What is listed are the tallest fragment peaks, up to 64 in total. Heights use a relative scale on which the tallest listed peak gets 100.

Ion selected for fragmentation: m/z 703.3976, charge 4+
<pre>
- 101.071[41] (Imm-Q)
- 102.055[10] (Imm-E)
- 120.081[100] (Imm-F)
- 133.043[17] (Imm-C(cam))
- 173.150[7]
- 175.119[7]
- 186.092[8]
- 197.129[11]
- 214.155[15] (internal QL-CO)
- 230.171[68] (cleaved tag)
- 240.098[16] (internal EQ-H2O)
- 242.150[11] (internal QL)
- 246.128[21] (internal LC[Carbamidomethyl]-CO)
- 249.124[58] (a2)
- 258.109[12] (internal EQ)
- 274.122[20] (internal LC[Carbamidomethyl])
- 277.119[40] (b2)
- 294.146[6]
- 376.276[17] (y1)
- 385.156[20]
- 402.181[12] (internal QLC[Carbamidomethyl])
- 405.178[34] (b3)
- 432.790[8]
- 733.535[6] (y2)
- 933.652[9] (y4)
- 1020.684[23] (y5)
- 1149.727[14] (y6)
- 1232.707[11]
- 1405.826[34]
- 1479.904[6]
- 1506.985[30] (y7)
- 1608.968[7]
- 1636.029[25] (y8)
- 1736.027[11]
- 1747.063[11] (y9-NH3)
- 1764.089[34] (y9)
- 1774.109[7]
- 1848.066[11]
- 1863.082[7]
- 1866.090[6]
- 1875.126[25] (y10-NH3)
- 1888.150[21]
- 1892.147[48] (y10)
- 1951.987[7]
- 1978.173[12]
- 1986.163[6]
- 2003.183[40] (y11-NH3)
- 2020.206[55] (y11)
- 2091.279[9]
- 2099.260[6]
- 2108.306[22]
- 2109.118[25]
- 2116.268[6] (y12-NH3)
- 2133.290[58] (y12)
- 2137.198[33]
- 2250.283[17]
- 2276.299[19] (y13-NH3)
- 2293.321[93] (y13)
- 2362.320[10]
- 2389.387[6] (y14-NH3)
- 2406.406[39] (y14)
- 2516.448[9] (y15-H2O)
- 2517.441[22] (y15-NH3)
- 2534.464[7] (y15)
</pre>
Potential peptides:
- FEQLC[Carbamidomethyl]LQQQEK[TMT6plex]ESSLK[TMT6plex]K[TMT6plex] (prob. 99%)
Mods: carbamidomethylation on C5, a TMT 6/10/11-plex tag on K11, a TMT 6/10/11-plex tag on K16 and a TMT 6/10/11-plex tag on K17
Organism: Homo sapiens

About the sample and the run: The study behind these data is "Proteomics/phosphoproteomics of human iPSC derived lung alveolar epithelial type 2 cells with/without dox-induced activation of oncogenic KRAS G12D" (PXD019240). The sample under study is from Homo sapiens. Protease: trypsin. Run on Q Exactive HF-X. Where isotope peaks gave a fragment's charge, it was converted to its singly charged m/z.